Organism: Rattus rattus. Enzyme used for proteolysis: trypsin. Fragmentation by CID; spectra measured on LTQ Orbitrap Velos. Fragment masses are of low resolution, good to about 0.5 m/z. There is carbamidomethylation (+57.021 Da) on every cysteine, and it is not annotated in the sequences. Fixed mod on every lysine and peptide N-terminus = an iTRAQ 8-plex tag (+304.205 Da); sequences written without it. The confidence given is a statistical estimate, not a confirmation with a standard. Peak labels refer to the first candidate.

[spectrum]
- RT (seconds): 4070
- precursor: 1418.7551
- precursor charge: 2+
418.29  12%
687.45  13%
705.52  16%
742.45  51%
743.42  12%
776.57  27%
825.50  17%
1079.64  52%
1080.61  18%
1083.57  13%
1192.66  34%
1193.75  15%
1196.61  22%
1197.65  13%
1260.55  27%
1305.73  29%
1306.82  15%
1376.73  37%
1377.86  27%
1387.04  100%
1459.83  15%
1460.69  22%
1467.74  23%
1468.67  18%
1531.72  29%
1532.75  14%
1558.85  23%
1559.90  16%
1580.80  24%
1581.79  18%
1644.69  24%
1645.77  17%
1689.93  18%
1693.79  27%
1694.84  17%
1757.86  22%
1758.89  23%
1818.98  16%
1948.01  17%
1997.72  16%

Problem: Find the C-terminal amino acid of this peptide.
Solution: Arginine, symbol R.

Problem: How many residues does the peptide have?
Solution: Residues: 23.

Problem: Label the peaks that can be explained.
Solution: 742.45 (y6+), 1260.55 (y10+), 1460.69 (y12+), 1531.72 (y13+), 1644.69 (y14+), 1757.86 (y15+), 418.29 (b1+), 705.52 (b4+), 776.57 (b5+), 1079.64 (b8+), 1192.66 (b9+), 1305.73 (b10+), 1376.73 (b11+), 1689.93 (b14+), 1818.98 (b15+), 1948.01 (b16+), 687.45 (b4-H2O+), 1459.83 (b12-H2O+), 1558.85 (b13-H2O+), 743.42 (y6+ isotope), 1080.61 (b8+ isotope), 1193.75 (b9+ isotope), 1306.82 (b10+ isotope), 1377.86 (b11+ isotope), 1532.75 (y13+ isotope), 1559.90 (b13-H2O+ isotope), 1645.77 (y14+ isotope), 1758.89 (y15+ isotope)

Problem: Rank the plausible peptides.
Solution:
#1 LSTVASTDILATVLEEM(ox)PPFPER, confident

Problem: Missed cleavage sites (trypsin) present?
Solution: No site was missed.

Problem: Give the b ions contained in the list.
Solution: b1, b4, b5, b8, b9, b10, b11, b14, b15 and b16.

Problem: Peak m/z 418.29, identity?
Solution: The peak at m/z 418.29 is assigned to b1+, which represents the first residue (L), charge 1+.

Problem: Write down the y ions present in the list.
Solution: y6, y10, y12, y13, y14 and y15.